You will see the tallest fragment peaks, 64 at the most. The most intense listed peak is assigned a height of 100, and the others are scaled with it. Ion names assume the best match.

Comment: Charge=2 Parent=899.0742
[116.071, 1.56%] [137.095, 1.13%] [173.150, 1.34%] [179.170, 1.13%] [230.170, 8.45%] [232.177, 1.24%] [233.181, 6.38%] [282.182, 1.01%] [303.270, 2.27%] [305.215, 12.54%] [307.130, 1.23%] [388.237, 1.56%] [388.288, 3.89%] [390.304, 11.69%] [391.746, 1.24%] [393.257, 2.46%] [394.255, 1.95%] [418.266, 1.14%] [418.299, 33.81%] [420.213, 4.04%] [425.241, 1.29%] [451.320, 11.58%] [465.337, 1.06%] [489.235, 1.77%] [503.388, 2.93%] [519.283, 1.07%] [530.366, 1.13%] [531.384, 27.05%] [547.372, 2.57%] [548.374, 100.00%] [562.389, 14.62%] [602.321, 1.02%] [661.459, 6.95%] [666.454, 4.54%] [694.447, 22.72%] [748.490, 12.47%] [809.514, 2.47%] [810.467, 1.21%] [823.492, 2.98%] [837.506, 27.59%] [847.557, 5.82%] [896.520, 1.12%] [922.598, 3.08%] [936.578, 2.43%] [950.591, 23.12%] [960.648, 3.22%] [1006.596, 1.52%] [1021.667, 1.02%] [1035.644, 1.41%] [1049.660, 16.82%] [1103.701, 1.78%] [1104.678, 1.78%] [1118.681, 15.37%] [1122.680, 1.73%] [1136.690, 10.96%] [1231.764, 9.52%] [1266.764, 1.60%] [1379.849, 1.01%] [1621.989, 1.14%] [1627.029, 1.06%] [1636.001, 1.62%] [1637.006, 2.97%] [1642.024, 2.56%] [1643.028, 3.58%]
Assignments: {"cleaved tag": 305.215, "YE[Methyl] internal": 307.130, "a1": 390.304, "b1": 418.299, "LYE[Methyl] internal": 420.213, "y1": 451.320, "a2": 503.388, "YE[Methyl]LV internal": 519.283, "y2-H2O": 530.366, "b2": 531.384, "y2": 548.374, "y3": 661.459, "a3": 666.454, "b3": 694.447, "y4": 748.490, "a4": 809.514, "b4": 837.506, "y5": 847.557, "a5": 922.598, "b5": 950.591, "y6": 960.648, "a6": 1021.667, "b6": 1049.660, "y7": 1103.701, "b7-H2O": 1118.681, "b7": 1136.690, "b8-H2O": 1231.764, "y8": 1266.764, "y9": 1379.849}
Putative peptide: [TMTpro]-LLYE[Methyl]LVSIPK[TMTpro] (probable, 90%)
Modified residues: a TMTpro tag on the N-terminus, methylation on E4 and a TMTpro tag on K10; Calculated mass: 1796.1309 Da; Error: +1.7 ppm; Cleavages seen: 9 of 9; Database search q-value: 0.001; Organism: Homo sapiens; Neutral mass: 1796.134 Da; Order taken from the database: none

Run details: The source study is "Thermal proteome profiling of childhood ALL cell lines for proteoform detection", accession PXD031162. Sample organism: Homo sapiens. Sample details: material: cells; health: childhood B cell precursor acute lymphoblastic leukemia; extract: soluble protein after heat treatment; fraction: 56. Proteolytic enzyme: trypsin. Acquisition details: instrument Q Exactive HF, fragmentation HCD.